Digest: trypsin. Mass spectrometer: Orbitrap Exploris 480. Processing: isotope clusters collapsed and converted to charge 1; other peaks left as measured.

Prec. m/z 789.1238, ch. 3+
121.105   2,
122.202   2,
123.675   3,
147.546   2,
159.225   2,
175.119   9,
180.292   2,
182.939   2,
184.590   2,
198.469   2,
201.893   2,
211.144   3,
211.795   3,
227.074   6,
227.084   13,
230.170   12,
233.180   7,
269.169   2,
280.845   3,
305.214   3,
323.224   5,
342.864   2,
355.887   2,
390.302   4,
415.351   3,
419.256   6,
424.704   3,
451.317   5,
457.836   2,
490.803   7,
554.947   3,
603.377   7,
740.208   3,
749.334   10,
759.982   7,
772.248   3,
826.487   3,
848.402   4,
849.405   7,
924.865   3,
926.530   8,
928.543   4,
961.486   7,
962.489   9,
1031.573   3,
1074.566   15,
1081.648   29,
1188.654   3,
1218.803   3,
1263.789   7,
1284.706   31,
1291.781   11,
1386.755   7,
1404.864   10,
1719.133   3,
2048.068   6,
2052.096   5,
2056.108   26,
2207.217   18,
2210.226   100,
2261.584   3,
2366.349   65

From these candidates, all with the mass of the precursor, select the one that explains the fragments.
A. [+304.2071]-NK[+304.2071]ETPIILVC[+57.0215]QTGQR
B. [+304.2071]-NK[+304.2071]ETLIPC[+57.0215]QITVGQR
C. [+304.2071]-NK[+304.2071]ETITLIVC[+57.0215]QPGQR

Option A.

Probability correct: 99%
Peak assignments: 175.119 -> y1; 305.214 -> cleaved tag; 419.256 -> b1; 424.704 -> y7²⁺; 490.803 -> b3²⁺; 749.334 -> y6; 848.402 -> y7; 961.486 -> y8; 1074.566 -> y9; 1081.648 -> b4; 1263.789 -> a6; 1284.706 -> y11; 1291.781 -> b6; 1404.864 -> b7